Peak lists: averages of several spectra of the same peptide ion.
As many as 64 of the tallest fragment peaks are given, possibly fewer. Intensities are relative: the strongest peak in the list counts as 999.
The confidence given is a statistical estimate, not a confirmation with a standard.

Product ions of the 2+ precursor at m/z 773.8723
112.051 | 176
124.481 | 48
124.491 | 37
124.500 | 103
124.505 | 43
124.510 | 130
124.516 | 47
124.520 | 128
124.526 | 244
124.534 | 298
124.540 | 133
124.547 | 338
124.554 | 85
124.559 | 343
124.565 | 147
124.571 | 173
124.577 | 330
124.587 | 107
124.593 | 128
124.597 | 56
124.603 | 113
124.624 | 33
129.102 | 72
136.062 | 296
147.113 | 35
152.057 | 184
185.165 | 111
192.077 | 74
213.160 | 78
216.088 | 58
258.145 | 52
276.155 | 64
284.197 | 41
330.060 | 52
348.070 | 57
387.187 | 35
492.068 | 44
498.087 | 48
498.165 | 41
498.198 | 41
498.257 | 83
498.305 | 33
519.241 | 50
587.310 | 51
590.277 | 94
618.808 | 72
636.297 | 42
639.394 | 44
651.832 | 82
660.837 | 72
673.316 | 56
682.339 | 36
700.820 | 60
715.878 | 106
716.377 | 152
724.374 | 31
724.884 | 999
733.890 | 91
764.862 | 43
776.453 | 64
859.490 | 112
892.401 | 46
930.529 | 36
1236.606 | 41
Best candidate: LVAAQRHT[Phospho]ANEEK [0.99]
PTMs: phosphorylation on T8 | Elemental formula: C61H104N21O24P | Calculated monoisotopic mass: 1545.7301 Da | Explained intensity: 33% | Bonds covered: 8 of 12 | From protein: PTS system mannitol-specific EIICBA component (mtlA, P00550) | Position in protein: 465-477
Annotated peaks:
m/z 147.11: y1
m/z 276.16: y2
m/z 519.24: y4
m/z 590.28: y5
m/z 213.16: b2
m/z 284.20: b3
m/z 639.39: b6
m/z 776.45: b7
m/z 636.30: b11++
m/z 700.82: b12++
m/z 129.10: y1-H2O
m/z 258.15: y2-H2O
m/z 387.19: y3-H2O
m/z 673.32: y6-H3PO4
m/z 1236.61: y11-H3PO4
m/z 618.81: y11-H3PO4++
m/z 859.49: b8-H3PO4
m/z 930.53: b9-H3PO4
m/z 587.31: b11-H3PO4++
m/z 651.83: b12-H3PO4++
m/z 185.17: a2
m/z 724.88: prec-H3PO4++
m/z 764.86: prec-H2O++

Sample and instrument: Sample from Escherichia coli. Fragmentation mode: HCD.